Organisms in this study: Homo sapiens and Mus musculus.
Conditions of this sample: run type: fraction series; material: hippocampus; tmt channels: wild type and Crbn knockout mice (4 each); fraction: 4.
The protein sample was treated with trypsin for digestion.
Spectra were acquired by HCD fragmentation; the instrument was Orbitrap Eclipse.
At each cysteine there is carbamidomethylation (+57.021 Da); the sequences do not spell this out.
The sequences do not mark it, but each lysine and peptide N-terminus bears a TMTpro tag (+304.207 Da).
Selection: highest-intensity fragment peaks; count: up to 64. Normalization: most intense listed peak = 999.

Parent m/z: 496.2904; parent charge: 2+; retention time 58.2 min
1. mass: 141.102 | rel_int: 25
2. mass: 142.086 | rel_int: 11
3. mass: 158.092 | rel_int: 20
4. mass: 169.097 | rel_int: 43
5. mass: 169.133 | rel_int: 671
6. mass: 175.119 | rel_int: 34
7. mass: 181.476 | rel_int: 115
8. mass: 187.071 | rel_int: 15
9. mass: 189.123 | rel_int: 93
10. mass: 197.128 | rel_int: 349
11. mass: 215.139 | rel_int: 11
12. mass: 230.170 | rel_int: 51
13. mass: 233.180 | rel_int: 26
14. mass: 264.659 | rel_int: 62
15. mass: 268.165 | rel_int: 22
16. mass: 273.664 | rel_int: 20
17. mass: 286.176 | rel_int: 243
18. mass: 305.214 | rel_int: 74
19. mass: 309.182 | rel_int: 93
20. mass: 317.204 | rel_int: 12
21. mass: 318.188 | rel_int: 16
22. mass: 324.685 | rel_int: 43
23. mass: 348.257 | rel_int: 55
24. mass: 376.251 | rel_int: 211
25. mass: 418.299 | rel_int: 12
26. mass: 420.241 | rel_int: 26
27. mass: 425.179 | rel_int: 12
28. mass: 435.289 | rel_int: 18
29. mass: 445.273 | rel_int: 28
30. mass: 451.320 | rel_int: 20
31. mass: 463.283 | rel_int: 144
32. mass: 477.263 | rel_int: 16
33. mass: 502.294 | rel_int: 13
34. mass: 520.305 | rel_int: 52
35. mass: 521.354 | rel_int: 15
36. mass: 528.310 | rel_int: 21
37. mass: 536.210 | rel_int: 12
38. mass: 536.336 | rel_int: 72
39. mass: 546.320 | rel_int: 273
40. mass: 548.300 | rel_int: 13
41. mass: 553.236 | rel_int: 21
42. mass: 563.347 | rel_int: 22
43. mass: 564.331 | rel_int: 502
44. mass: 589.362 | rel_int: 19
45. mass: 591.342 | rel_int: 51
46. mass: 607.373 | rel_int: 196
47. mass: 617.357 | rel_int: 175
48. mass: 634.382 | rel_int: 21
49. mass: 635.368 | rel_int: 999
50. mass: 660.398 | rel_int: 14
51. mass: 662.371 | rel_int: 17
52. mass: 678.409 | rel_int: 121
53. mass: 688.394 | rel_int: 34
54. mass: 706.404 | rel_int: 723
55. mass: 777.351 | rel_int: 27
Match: ASTAAPVA (secure)
PTMs: only the fixed ones | Formula: C37[13C]7H75N9[15N]2O14 | Mass error: -0.8 ppm | Explained intensity: 84% | Bond coverage: 6 of 7 | Protein match: Synapsin-1 (Syn1, O88935) | Taxon: Mus musculus | Order taken from the database: V7-A8
Fragment assignments: [(189.123, "y2+"), (286.176, "y3+"), (376.251, "b1+"), (463.283, "b2+"), (564.331, "b3+"), (635.368, "b4+"), (706.404, "b5+"), (268.165, "y3-H2O+"), (445.273, "b2-H2O+"), (546.320, "b3-H2O+"), (617.357, "b4-H2O+"), (688.394, "b5-H2O+"), (348.257, "a1+"), (435.289, "a2+"), (536.336, "a3+"), (607.373, "a4+"), (678.409, "a5+"), (141.102, "int AP-CO"), (169.097, "int AP"), (169.133, "int PV-CO"), (197.128, "int PV"), (305.214, "whole tag")]